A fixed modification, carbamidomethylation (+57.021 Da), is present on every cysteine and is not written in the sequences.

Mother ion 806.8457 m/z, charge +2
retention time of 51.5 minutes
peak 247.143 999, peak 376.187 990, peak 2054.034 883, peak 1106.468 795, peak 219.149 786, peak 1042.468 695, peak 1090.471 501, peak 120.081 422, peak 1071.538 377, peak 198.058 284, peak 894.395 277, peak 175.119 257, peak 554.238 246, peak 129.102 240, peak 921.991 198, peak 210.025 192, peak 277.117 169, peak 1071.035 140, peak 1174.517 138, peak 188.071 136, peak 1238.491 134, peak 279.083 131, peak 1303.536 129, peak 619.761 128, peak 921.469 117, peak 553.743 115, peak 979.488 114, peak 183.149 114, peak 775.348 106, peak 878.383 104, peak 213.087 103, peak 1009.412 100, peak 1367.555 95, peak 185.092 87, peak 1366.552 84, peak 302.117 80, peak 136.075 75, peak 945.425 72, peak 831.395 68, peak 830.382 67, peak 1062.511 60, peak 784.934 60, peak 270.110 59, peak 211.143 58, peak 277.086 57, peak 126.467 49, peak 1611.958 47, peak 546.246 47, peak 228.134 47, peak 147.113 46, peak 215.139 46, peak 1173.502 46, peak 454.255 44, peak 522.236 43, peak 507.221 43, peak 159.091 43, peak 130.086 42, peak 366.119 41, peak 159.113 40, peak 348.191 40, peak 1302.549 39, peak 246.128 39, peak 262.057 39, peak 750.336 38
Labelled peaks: 175.119 [y1], 750.336 [y5], 894.395 [y7], 1009.412 [y8], 1106.468 [y9], 553.743 [y9++], 1366.552 [y11], 247.143 [b2], 376.187 [b3], 507.221 [b4], 1042.468 [y9-CH4SO], 1302.549 [y11-CH4SO], 219.149 [a2], 348.191 [a3], 185.092 [internal-PD-CO], 213.087 [internal-PD], 270.110 [internal-PDG], 277.117 [internal-FE], 120.081 [immonium F], 159.091 [immonium W], 1367.555 [y11 isotope]
Possible sequences:
#1 VFEMPDGSNQM[Oxidation]WR: high
PTMs: oxidation on M11
Calculated monoisotopic mass: 1611.6810 Da
Intensity explained: 53%
Species: Sordaria macrospora
Precursor neutral mass: 1611.677 Da

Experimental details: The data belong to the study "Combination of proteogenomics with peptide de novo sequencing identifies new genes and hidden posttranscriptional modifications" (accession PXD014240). Sample: Sordaria macrospora. Experimental condition: strain: R19027 (wild type); genotype: wild type; genome: PRJNA391581; material: mycelium; time: 7 days; medium: BMM liquid medium; method: trypsin digestion, pH 8. Digestion protease: trypsin.